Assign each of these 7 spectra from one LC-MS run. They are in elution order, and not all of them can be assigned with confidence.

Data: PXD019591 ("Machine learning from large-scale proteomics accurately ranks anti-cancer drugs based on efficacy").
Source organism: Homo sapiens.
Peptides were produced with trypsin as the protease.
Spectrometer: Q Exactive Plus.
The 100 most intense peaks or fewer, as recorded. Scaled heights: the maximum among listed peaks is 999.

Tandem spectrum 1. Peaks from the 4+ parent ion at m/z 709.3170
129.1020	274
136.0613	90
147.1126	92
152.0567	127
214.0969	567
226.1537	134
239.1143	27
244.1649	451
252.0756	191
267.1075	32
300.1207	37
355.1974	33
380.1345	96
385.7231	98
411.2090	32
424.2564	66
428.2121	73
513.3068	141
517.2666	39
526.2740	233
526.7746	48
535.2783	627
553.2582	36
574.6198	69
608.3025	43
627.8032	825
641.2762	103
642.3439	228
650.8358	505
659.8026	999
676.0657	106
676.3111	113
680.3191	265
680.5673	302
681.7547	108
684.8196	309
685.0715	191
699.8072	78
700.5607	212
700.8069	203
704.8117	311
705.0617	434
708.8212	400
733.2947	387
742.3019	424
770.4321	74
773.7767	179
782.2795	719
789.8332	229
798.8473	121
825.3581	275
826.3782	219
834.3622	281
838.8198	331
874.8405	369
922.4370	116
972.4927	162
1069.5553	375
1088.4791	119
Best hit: QRGSETGS[Phospho]ETHESDLAPSDKEAPTPK, probability 35%; QRGS[Phospho]ETGSETHESDLAPSDKEAPTPK, probability 25%; QRGSETGSET[Phospho]HESDLAPSDKEAPTPK, probability 20%; QRGSET[Phospho]GSETHESDLAPSDKEAPTPK, probability 10%
Interpreted peaks (top candidate):
b14-H2O++ 782.28
y10++ 535.28
y2 244.16
parent-NH3++++ 705.06
b14-H3PO4++ 742.30
y10 1069.56
b16-NH3++ 874.84
b15-H2O++ 838.82
parent-H2O++++ 704.81
parent-H3PO4++++ 684.82
b16-H3PO4++ 834.36
y1-H2O 129.10
y10-H2O++ 526.27
y6 642.34
parent-H3PO4++++ M+1 685.07
y9 972.49
y5 513.31
y2-H2O 226.15
b15-H3PO4++ 798.85
y20++ 1088.48
b12-NH3++ 681.75
b12-H3PO4++ 641.28
y7++ 385.72
y1 147.11
y7 770.43
internal PSDK 428.21
y16+++ 574.62
y4-H2O 424.26
y10-H2O++ M+1 526.77
y17+++ 608.30
internal PSD 300.12
b4-H2O 411.21
internal HE 267.11
internal TH 239.11

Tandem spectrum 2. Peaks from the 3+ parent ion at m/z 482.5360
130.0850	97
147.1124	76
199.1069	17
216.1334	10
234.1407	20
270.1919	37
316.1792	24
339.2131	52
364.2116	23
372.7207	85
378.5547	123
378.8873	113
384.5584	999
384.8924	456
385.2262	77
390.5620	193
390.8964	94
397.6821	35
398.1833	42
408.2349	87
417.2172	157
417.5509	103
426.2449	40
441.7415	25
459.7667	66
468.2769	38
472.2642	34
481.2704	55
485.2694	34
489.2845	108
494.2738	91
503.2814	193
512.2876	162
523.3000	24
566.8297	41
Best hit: no reliable match

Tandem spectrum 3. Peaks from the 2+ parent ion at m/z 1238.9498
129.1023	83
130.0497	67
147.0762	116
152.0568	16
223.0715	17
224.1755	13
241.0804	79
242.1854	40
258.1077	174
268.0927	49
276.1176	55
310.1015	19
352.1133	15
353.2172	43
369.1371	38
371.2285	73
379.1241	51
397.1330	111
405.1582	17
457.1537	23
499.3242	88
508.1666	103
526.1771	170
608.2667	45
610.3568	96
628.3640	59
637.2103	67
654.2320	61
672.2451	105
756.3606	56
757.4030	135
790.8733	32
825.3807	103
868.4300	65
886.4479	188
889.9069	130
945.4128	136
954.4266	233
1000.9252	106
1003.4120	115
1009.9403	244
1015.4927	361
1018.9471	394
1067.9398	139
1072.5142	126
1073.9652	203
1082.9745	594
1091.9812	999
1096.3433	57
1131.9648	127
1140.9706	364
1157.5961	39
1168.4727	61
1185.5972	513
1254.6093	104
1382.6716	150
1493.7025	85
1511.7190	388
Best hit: no peptide assigned

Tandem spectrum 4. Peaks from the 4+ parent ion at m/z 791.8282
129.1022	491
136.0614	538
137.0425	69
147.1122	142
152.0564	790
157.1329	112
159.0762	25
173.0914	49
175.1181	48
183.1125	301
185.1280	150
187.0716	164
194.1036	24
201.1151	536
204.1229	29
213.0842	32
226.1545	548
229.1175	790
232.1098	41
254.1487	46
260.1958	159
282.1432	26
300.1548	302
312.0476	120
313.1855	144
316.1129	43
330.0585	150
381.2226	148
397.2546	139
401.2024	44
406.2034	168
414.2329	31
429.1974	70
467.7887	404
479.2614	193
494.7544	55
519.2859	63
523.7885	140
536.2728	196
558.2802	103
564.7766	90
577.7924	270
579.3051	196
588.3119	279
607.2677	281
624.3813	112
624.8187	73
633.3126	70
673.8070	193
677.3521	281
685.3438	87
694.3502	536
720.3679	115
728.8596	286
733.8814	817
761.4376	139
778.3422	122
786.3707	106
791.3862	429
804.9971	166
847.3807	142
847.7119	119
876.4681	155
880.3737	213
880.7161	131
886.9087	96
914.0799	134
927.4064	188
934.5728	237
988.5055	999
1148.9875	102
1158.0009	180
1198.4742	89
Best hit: LDAEPKPC[Carbamidomethyl]S[Phospho]DTNSDS[Phospho]PDEGLDHNIHIK, probability 65%; LDAEPKPC[Carbamidomethyl]SDT[Phospho]NSDS[Phospho]PDEGLDHNIHIK, probability 25%; LDAEPKPC[Carbamidomethyl]SDTNS[Phospho]DS[Phospho]PDEGLDHNIHIK, probability 5%
Interpreted peaks (top candidate):
b2 229.12
y12++ 694.35
y1-H2O 129.10
b3 300.15
y13-H3PO4++ 728.86
y10++ 588.31
y10-H2O++ 579.31
y2 260.20
y7 876.47
y6++ 381.22
y1 147.11
y9++ 523.79
y6 761.44
y3 397.25
y5 624.38
y14-H3PO4++ 786.37
y16-H3PO4++ 886.91
y12-H2O++ 685.34
b4 429.20
a4 401.20
internal DAE 316.11
b3-H2O 282.14

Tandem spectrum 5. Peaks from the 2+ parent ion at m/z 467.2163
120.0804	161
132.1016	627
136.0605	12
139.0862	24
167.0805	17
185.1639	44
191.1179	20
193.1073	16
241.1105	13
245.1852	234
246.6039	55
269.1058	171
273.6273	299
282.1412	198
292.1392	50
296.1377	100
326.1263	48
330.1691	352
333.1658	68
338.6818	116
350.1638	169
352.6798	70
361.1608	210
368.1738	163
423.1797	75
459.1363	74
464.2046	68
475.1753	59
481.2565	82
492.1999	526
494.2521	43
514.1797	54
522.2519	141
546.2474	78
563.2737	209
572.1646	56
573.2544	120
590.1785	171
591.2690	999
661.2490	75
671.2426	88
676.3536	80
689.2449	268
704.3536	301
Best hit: unassigned

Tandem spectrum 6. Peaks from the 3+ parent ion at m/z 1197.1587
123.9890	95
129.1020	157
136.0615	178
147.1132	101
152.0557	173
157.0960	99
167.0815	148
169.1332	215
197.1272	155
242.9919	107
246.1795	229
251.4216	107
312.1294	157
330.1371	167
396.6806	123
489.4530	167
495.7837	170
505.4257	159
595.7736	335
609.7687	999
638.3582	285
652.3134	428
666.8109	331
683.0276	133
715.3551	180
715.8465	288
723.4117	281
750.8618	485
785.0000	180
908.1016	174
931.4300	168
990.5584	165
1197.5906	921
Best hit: no peptide assigned

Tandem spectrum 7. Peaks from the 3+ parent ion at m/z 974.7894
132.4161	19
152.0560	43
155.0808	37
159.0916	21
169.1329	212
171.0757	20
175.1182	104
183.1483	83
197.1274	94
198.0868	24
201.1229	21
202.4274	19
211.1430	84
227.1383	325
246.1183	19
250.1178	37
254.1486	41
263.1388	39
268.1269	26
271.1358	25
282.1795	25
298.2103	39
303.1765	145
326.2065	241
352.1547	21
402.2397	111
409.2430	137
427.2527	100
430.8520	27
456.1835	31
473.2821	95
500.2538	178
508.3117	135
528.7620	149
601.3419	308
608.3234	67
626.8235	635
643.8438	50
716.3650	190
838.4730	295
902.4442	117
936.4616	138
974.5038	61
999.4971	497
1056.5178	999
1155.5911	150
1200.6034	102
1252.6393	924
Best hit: [Acetyl]-ALVTVSRS[Phospho]PPGS[Phospho]GASTPVGPWDQAVQR, probability 30%; [Acetyl]-ALVTVSRS[Phospho]PPGSGAST[Phospho]PVGPWDQAVQR, probability 25%; [Acetyl]-ALVTVSRS[Phospho]PPGSGAS[Phospho]TPVGPWDQAVQR, probability 20%; [Acetyl]-ALVTVS[Phospho]RSPPGS[Phospho]GASTPVGPWDQAVQR, probability 10%; none of these, probability 15%
Interpreted peaks (top candidate):
y9 1056.52
y11 1252.64
y11++ 626.82
y8 999.50
b2 227.14
y5 601.34
b8-H3PO4 838.47
b3 326.21
internal PV-CO 169.13
y6 716.37
y8++ 500.25
y10 1155.59
y9++ 528.76
y2 303.18
b4-H2O 409.24
b5-H2O 508.31
y7 902.44
y1 175.12
b4 427.25
y4 473.28
internal PV 197.13
internal PVG 254.15
a3 298.21
internal PG 155.08
internal GPWD 456.18
internal VT 201.12
imm W 159.09